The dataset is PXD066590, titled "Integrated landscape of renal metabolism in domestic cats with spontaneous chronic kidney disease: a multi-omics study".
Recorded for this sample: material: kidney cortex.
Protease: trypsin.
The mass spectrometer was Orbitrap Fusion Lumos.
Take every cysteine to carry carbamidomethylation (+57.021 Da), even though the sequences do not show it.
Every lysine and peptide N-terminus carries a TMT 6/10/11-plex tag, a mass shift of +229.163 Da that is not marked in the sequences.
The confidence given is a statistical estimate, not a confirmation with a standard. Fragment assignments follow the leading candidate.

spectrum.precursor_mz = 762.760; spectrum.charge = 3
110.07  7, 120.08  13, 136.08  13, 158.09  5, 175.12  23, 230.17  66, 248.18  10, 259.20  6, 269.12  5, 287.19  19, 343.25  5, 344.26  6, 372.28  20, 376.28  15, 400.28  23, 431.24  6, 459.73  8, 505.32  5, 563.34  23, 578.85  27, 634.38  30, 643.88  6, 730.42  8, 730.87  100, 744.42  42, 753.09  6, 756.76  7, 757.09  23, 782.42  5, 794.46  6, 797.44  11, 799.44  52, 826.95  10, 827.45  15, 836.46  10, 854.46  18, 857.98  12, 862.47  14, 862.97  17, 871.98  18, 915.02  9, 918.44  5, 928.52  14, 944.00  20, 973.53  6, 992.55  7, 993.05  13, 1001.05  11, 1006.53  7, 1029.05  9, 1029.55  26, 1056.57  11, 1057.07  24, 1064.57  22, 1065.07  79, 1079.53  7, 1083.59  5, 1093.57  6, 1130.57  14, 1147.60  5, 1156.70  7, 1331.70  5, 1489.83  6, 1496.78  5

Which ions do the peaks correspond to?
mz,ion
120.08,F immonium
136.08,Y immonium
158.09,y1-NH3
175.12,y1
230.17,cleaved tag
259.20,a1
287.19,b1
372.28,a2
400.28,b2
431.24,y3
563.34,b3
578.85,y8^2+
634.38,b4
744.42,b9^2+
756.76,p-H2O^3+
757.09,p-NH3^3+
782.42,y7-NH3
797.44,b5
799.44,y7
826.95,y12^2+
827.45,b11-H2O^2+
836.46,b11^2+
854.46,b6
862.47,y13^2+
862.97,b12-H2O^2+
871.98,b12^2+
928.52,b13^2+
944.00,y14^2+
992.55,b14^2+
993.05,b14^2+ isotope
1130.57,b8
1156.70,y8
1489.83,y11

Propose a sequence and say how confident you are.
GIYAYGFEKPSAIQQR
Estimated confidence: 99%

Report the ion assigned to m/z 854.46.
The m/z 854.46 peak is b6, meaning the first 6 residues (GIYAYG), charge 1+.